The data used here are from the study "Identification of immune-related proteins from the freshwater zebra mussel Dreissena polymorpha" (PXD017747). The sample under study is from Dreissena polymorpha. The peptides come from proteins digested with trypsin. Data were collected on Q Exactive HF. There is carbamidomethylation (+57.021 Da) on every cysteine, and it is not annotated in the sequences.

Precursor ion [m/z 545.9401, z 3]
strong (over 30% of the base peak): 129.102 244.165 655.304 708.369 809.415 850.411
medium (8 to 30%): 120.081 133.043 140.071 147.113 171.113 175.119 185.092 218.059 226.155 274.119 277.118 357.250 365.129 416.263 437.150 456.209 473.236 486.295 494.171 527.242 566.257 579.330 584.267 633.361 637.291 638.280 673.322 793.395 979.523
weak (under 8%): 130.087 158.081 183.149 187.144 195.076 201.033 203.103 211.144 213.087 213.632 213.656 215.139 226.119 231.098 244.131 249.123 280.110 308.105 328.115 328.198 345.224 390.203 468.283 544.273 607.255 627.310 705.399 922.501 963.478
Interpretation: ETDKQALGCFELPK
Posterior probability: 99%
Mods: only the fixed ones | Formula: C71H114N18O24S | Calculated monoisotopic mass: 1634.7974 Da | Bond coverage: 9 of 13 | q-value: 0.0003 | Taxon: Dreissena polymorpha | Measured neutral mass: 1634.798 Da | Order not fixed by the main ion series: E1-T2, D3-A6
Ions assigned: Imm-F 120.081; y1-H2O 129.102; y1-NH3 130.087; Imm-C(cam) 133.043; y1 147.113; internal LP-CO 183.149; a2 203.103; internal LP 211.144; b2-H2O 213.087; internal GC 218.059; y2-H2O 226.155; b2 231.098; internal DK 244.131; y2 244.165; internal FE-CO 249.123; internal FE 277.118; internal CF-CO 280.110; internal CF 308.105; b3-H2O 328.115; internal KQA 328.198; y3 357.250; internal GCF 365.129; internal FEL 390.203; internal CFE 437.150; b4-H2O 456.209; y4-H2O 468.283; internal TDKQ 473.236; y4 486.295; internal GCFE 494.171; b5-H2O 584.267; y5 633.361; b6-H2O 655.304; b6 673.322; y6 793.395; y7 850.411
Further peaks fit a co-eluting peptide: LGLTEYAAVR, 2+, precursor 546.81. Ions: b2 171.113; y1 175.119; y3 345.224; y4 416.263; y6 708.369; y7 809.415; y8 922.501; y9 979.523